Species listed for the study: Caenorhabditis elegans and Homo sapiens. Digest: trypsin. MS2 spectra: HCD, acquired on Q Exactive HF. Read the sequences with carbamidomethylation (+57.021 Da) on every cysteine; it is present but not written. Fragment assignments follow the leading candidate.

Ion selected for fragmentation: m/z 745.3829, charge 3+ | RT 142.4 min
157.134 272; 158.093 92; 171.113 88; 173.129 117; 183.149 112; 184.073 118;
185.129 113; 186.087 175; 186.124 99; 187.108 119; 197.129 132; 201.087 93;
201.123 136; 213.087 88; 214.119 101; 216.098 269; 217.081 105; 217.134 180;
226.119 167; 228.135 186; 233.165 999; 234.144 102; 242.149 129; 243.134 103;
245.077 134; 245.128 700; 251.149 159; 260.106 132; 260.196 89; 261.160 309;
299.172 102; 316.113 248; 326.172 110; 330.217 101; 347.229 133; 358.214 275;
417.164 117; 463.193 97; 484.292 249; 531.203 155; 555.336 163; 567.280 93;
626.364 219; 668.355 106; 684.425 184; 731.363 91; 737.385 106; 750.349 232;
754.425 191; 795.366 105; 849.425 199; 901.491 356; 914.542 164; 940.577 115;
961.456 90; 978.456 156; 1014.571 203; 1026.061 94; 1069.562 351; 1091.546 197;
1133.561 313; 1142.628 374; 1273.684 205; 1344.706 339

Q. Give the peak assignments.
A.
- 233.165: a2
- 1142.628: y11
- 901.491: y8
- 1344.706: y13
- 261.160: b2
- 484.292: y4
- 316.113: internal DEA
- 626.364: y6
- 1273.684: y12
- 1014.571: y9
- 754.425: y7
- 347.229: y3
- 260.106: internal AMG
- 242.149: internal AVA
- 417.164: internal TDEA
- 737.385: y7-NH3
- 234.144: y2
- 961.456: b9

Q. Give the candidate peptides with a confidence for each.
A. FLNTDEAVAMGALFQAAHLSK, probability 0.99

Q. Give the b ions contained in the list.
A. b2 and b9.

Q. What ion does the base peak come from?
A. The ion observed at m/z 233.165 is a2. It represents the first 2 residues (FL), charge 1+, minus CO.

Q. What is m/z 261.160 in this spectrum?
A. At m/z 261.160 the ion is b2, which denotes the first 2 residues (FL), charge 1+.

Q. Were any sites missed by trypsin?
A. Zero.